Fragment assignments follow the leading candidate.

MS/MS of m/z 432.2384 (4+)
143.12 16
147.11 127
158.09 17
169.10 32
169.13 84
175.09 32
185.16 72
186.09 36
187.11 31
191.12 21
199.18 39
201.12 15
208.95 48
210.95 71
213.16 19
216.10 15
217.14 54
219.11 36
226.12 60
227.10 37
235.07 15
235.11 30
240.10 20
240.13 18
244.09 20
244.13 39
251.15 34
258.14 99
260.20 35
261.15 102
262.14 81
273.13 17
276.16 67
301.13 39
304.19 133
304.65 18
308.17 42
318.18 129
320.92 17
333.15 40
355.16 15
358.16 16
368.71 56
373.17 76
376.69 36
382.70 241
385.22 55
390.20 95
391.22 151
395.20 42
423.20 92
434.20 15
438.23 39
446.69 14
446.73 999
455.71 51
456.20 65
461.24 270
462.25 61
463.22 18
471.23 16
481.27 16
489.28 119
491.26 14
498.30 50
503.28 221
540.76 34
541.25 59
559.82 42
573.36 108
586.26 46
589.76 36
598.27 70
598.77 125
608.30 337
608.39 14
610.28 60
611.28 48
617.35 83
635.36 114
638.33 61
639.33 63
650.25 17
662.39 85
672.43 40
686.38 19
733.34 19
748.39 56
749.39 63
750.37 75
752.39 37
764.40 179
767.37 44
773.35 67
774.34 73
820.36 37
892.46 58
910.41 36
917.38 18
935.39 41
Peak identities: {"147.11": "y(1)", "158.09": "internal AN-CO", "186.09": "internal AN", "191.12": "internal FA-CO", "216.10": "internal NE-CO", "219.11": "internal FA", "244.09": "internal NE", "251.15": "internal LH", "258.14": "y(2)-H2O", "276.16": "y(2)", "304.65": "y(5)++", "318.18": "b(5)++", "333.15": "internal FAN", "373.17": "y(3)-NH3", "382.70": "b(6)++", "385.22": "b(3)", "390.20": "y(3)", "438.23": "b(7)-NH3++", "446.73": "b(7)++", "461.24": "y(4)", "481.27": "b(4)-NH3", "498.30": "b(4)", "503.28": "b(8)++", "559.82": "b(9)++", "608.30": "y(5)", "617.35": "b(5)-H2O", "635.36": "b(5)", "764.40": "b(6)", "892.46": "b(7)"}
ID: IRDLHEQLLFANEK - confident, 99%
Modified residues: none | Theoretical neutral mass: 1724.9210 Da | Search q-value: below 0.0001

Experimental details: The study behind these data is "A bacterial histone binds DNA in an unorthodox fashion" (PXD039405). Sample details: organism: Bdellovibrio bacteriovorus; material: cells; extract: whole cell extract; method: Q Exactive, HCD, 120 min gradient. Proteolytic enzyme: trypsin. Fragmentation | HCD.